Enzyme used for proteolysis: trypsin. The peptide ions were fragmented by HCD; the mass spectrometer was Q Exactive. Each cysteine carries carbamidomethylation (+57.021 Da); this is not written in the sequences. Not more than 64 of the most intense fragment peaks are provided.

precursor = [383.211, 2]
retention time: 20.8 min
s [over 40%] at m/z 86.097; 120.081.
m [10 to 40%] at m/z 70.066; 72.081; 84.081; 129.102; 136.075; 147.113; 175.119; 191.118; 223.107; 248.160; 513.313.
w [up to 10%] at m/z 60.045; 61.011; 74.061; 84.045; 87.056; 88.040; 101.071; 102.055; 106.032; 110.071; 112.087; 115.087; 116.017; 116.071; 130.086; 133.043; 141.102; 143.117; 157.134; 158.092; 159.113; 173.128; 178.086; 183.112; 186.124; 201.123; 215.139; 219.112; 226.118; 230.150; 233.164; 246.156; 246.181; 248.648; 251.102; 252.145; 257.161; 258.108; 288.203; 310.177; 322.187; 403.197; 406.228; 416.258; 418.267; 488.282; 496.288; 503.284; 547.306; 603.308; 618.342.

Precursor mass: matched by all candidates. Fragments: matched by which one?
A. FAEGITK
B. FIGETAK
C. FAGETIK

A

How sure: 98%
Peaks accounted for: 74.06 -> immonium T, 84.05 -> immonium E-H2O, 84.08 -> immonium K-NH3, 86.10 -> immonium L/I, 102.06 -> immonium E, 120.08 -> immonium F, 129.10 -> y1-H2O, 130.09 -> y1-NH3, 147.11 -> y1, 191.12 -> a2, 201.12 -> y4-NH3^2, 219.11 -> b2, 230.15 -> y2-H2O, 248.16 -> y2, 258.11 -> int(AEG), 418.27 -> y4, 547.31 -> y5, 618.34 -> y6